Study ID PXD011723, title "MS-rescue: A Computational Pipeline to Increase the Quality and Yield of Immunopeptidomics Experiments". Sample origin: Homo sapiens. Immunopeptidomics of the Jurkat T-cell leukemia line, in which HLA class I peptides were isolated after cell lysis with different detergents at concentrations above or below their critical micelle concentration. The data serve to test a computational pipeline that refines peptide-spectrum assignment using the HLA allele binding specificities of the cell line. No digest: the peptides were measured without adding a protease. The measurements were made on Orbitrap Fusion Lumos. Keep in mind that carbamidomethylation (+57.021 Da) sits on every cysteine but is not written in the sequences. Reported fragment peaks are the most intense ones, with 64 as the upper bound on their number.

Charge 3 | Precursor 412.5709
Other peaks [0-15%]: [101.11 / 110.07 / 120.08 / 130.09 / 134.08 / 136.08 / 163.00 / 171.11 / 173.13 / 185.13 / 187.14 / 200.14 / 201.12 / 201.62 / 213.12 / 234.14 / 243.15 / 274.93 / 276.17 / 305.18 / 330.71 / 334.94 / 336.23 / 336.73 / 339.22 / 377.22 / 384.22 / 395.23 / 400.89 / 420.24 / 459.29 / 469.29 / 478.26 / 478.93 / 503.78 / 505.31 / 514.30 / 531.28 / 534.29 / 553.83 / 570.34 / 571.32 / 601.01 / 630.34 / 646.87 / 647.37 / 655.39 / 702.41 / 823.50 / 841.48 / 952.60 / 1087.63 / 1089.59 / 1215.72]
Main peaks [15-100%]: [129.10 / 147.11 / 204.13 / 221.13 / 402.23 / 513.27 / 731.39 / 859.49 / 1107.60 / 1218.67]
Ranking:
1. KTFKTVEPTGK (confidence 0.99)
Theoretical neutral mass: 1234.6921 Da
Mass error: -1.0 ppm
Backbone bonds with an ion: 10 of 10
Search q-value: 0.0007
Protein: RNA-binding protein RO60 (RO60, P10155)
Organism: Homo sapiens
Measured neutral mass: 1234.691 Da
Order not fixed by the main ion series: none
Annotation: 147.11 y1; 204.13 y2; 305.18 y3; 402.23 y4; 201.62 y4(2+); 531.28 y5; 630.34 y6; 731.39 y7; 859.49 y8; 503.78 y9(2+); 1107.60 y10; 377.22 b3; 505.31 b4; 1089.59 b10; 129.10 y1-H2O; 130.09 y1-NH3; 384.22 y4-H2O; 513.27 y5-H2O; 841.48 y8-H2O; 213.12 b2-NH3; 101.11 a1; 173.13 int(TV-CO); 201.12 int(TV); 276.17 int(FK); 478.26 int(TFKT); 120.08 F immonium